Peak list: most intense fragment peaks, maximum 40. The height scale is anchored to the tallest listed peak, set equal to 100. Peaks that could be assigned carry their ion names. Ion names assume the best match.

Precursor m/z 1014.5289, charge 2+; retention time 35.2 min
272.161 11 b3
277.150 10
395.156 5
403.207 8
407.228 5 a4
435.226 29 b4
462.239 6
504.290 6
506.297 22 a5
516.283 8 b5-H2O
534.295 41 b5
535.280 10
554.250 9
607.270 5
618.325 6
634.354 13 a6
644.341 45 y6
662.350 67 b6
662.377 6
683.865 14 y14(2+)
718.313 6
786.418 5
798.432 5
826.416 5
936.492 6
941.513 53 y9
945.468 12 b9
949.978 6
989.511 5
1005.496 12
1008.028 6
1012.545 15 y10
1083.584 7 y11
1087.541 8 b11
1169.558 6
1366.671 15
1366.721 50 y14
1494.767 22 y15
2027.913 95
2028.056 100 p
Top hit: SALYVQPADAAPSLAQAQAR
Estimated confidence: high, 90%
Mods: none | Mass error: -0.2 ppm | Matched intensity: 68% | Bond coverage: 8 of 19 | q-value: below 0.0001 | Protein match: Conserved hypothetical membrane protein (CCNA_02921, A0A0H3CBS8) | Protein's organism: Caulobacter vibrioides | Neutral mass: 2027.043 Da

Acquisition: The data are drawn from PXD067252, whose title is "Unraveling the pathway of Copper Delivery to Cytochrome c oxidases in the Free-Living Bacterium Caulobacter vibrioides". The specimen is from Caulobacter vibrioides NA1000. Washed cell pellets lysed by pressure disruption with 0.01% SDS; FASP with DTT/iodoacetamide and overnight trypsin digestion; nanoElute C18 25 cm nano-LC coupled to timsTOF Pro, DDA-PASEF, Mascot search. Sample details: strain: NA1000; material: whole cells. The protease here was trypsin. The instrument in this experiment was timsTOF Pro.